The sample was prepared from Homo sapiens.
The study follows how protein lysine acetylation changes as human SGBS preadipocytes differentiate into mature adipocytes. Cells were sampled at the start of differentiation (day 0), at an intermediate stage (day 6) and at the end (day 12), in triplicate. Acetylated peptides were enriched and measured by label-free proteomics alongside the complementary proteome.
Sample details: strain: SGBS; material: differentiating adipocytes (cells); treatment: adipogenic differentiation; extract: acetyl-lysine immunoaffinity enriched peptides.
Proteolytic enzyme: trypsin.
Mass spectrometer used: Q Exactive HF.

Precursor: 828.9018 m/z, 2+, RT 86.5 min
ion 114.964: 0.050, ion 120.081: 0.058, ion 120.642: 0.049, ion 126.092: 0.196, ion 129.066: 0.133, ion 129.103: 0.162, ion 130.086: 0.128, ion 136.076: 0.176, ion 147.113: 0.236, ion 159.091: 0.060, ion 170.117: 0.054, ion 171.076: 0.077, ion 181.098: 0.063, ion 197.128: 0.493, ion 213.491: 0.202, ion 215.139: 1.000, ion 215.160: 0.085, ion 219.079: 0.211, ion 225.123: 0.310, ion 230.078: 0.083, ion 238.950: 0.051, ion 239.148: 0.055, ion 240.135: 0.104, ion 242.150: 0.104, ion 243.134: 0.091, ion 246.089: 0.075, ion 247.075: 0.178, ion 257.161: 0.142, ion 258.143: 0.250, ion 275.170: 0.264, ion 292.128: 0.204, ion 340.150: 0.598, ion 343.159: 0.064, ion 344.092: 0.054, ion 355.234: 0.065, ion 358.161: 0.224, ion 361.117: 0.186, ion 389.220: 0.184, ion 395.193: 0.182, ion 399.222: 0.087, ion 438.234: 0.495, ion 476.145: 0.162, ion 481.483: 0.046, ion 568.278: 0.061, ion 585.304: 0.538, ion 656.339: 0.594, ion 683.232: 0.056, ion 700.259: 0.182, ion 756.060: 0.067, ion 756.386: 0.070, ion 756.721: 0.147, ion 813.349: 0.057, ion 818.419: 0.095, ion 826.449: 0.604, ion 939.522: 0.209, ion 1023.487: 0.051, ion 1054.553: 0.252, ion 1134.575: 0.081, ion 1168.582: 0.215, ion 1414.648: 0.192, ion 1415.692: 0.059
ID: EIDMNDIK(+42.01)AFYQK 99%
PTMs: acetylation on K8 | Molecular formula: C74H113N17O24S | Monoisotopic mass: 1655.7865 Da | Precursor mass error: +1.5 ppm | Explained intensity: 79% | Bond coverage: 11 of 12 | Protein's organism: Homo sapiens | Precursor neutral mass: 1655.789 Da | Stretches of unproven order: E1-I2
Peak assignments: 147.113 y1, 275.170 y2, 438.234 y3, 585.304 y4, 656.339 y5, 826.449 y6, 939.522 y7, 1054.553 y8, 1168.582 y9, 1414.648 y11, 243.134 b2, 358.161 b3, 129.103 y1-H2O, 130.086 y1-NH3, 257.161 y2-H2O, 258.143 y2-NH3, 568.278 y4-NH3, 225.123 b2-H2O, 340.150 b3-H2O, 700.259 b6-H2O, 813.349 b7-H2O, 215.139 a2, 219.079 int(DM-CO), 230.078 int(ND), 242.150 int(K(+42.01)A), 246.089 int(MN), 247.075 int(DM), 292.128 int(YQ), 343.159 int(NDI), 355.234 int(IK(+42.01)A), 361.117 int(DMN), 389.220 int(K(+42.01)AF), 399.222 int(DIK(+42.01)), 476.145 int(DMND), 120.081 immonium F, 126.092 immonium K(ac)-NH3, 136.076 immonium Y